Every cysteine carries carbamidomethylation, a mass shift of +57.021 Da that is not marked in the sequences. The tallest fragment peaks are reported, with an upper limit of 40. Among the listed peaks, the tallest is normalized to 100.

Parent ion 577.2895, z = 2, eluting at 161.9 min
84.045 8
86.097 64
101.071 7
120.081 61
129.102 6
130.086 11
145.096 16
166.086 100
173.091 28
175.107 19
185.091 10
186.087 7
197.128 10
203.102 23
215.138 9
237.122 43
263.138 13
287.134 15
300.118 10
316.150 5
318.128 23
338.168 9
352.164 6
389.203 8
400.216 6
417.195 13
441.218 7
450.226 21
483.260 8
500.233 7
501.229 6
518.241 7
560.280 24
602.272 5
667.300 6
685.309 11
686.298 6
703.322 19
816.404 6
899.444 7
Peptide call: TTDVTGQITAF [99%]
Chemical formula: C50H80N12O19 | Calculated mass: 1152.5663 Da | Precursor neutral mass: 1152.564 Da | Specificity: one end was not made by the enzyme | Residues whose order the peaks leave open: G6-Q7
Peaks accounted for:
84.045 8 Q-NH3 immonium
86.097 64 L/I immonium
101.071 7 Q immonium
120.081 61 F immonium
129.102 6 unassigned
130.086 11 unassigned
145.096 16 internal TA-CO
166.086 100 y1
173.091 28 internal TA
175.107 19 a2
185.091 10 b2-H2O
186.087 7 internal GQ
197.128 10 internal IT-H2O
203.102 23 b2
215.138 9 internal IT
237.122 43 y2
263.138 13 unassigned
287.134 15 internal TGQ
300.118 10 b3-H2O
316.150 5 internal TDV
318.128 23 b3
338.168 9 y3
352.164 6 unassigned
389.203 8 a4
400.216 6 internal TGQI
417.195 13 b4
441.218 7 unassigned
450.226 21 unassigned
483.260 8 unassigned
500.233 7 b5-H2O
501.229 6 unassigned
518.241 7 b5
560.280 24 unassigned
602.272 5 unassigned
667.300 6 unassigned
685.309 11 b7-H2O
686.298 6 b7-NH3
703.322 19 b7
816.404 6 b8
899.444 7 b9-H2O

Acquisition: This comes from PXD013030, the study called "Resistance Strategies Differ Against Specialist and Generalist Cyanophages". Conditions of this sample: organism: Synechococcus; treatment: cyanophage infection. Protease: trypsin. For these measurements the instrument was Q Exactive and fragmentation was done by HCD.